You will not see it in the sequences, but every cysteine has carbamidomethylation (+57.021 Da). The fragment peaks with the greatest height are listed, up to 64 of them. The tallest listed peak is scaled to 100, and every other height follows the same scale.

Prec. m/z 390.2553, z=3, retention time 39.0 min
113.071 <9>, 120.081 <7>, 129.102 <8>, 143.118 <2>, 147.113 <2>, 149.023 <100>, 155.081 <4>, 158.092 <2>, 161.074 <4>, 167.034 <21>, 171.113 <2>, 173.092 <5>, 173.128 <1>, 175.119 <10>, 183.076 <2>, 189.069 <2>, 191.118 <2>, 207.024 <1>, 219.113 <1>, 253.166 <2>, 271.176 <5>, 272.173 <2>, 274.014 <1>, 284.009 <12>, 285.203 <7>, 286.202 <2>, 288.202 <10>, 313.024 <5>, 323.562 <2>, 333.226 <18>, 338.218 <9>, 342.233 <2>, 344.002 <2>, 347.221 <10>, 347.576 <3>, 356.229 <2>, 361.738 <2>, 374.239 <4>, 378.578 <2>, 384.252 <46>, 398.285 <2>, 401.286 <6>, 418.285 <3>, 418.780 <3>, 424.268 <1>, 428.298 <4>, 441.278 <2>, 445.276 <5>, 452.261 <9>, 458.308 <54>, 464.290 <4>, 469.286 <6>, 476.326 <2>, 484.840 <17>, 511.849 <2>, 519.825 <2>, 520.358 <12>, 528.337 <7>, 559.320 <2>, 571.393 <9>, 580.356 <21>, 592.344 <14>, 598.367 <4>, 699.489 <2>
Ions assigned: 143.118 (int LG-CO) | 158.092 (y1-NH3) | 171.113 (int LG) | 173.092 (a2) | 175.119 (y1) | 183.076 (b2-H2O) | 271.176 (y2-NH3) | 285.203 (int RK) | 286.202 (y5^2+) | 288.202 (y2) | 323.562 (y8^3+) | 347.221 (b6-H2O^2+) | 356.229 (b6^2+) | 384.252 (precursor-H2O^3+) | 398.285 (int LRK) | 401.286 (y3) | 428.298 (y7^2+) | 441.278 (b8^2+) | 452.261 (b4-H2O) | 458.308 (y4) | 476.326 (y8-NH3^2+) | 484.840 (y8^2+) | 511.849 (y9-NH3^2+) | 520.358 (y9^2+) | 571.393 (y5) | 580.356 (b5-H2O) | 598.367 (b5) | 699.489 (y6)
Best hit: EALRKLGLLR - confident, 99%
Molecular formula: C52H97N17O13; Matched intensity: 48%; Observed mass: 1167.744 Da

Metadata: Source organism: Homo sapiens. Peptides were generated by digestion with trypsin. Fragmented by HCD.